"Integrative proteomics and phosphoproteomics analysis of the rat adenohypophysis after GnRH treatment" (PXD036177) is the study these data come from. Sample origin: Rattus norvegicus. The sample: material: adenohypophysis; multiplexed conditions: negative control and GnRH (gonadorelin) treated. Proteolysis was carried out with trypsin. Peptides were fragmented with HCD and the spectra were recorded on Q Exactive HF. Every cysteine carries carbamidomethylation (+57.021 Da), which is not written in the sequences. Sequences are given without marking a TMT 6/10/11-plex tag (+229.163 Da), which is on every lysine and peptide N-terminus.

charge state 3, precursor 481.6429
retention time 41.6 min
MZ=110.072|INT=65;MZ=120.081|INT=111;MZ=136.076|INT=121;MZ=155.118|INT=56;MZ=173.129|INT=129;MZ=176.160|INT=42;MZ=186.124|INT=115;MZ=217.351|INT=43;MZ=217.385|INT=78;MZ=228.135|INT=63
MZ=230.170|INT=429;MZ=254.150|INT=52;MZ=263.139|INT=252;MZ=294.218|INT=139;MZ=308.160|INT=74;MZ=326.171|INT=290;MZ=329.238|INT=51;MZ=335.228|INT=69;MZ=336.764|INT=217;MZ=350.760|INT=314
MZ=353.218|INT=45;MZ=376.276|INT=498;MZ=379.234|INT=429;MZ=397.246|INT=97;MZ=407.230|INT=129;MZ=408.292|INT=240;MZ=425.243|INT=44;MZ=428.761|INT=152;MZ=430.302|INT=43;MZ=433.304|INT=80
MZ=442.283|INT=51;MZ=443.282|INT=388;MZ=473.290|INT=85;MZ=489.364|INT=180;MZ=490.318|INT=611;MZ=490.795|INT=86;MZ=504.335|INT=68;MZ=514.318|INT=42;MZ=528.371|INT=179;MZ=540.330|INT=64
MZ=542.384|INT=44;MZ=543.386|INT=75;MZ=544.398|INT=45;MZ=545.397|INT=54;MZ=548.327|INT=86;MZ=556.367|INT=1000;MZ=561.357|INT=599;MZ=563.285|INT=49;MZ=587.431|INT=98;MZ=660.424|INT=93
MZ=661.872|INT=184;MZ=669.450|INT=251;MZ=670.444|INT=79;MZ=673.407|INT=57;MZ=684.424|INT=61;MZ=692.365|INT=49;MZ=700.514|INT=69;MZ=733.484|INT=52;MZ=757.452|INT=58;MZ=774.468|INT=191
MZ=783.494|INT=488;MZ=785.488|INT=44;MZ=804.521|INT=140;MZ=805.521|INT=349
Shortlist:
  VNIINVANK (prob. 99%)
Modifications: only the fixed ones
Elemental formula: C59[13C]8H117N15[15N]2O17
Precursor error: +3.2 ppm
Intensity explained: 47%
Taxon: Rattus norvegicus
Order not fixed by the main ion series: none
Ion assignments: {"int(NI)": 228.135, "cleaved tag": 230.170, "b1": 329.238, "y1": 376.276, "b2": 443.282, "y2-NH3": 473.290, "y2": 490.318, "a3": 528.371, "b3": 556.367, "y3": 561.357, "y4": 660.424, "b4": 669.450, "y5": 774.468, "b5": 783.494}